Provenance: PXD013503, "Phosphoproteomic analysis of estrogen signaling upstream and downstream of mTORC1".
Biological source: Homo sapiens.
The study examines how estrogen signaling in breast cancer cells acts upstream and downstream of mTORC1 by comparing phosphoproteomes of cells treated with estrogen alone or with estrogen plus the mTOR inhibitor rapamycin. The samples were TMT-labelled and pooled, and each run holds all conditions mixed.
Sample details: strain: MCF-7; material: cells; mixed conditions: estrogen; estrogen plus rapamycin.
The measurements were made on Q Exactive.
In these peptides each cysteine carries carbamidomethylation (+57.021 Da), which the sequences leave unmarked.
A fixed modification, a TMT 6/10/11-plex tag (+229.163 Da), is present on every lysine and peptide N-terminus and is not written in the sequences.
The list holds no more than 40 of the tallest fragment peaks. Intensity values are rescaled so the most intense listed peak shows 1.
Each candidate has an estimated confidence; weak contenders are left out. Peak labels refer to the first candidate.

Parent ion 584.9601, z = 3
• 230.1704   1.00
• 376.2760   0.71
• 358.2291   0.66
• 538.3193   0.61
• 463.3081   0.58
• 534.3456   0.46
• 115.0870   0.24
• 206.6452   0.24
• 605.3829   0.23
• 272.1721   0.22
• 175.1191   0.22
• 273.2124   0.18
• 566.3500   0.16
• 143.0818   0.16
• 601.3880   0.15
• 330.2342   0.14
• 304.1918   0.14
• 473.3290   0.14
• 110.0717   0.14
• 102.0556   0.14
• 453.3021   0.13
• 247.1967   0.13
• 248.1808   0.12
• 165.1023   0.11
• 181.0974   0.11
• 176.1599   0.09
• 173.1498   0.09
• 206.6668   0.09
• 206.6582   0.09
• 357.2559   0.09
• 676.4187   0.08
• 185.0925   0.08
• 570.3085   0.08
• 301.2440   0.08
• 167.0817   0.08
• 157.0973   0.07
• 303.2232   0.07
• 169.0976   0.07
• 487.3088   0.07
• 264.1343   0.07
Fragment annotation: no ion series assigned
Matches: no peptide assigned
Observed mass: 1751.858 Da